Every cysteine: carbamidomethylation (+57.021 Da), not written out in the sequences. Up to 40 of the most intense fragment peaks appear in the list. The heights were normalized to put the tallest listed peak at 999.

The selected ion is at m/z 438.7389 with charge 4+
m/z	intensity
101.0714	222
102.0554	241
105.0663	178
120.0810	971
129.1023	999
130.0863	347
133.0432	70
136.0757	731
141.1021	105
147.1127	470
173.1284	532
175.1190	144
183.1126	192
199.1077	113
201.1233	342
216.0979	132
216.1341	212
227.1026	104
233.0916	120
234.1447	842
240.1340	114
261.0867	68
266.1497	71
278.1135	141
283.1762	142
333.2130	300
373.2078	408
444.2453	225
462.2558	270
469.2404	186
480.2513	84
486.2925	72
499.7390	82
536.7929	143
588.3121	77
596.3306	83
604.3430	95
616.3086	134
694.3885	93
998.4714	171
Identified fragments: -
Proposed peptide: no confident match

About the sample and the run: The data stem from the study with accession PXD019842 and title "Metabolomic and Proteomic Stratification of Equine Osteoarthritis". The biological material was derived from Equus caballus. Digested with trypsin. The data come from Q Exactive.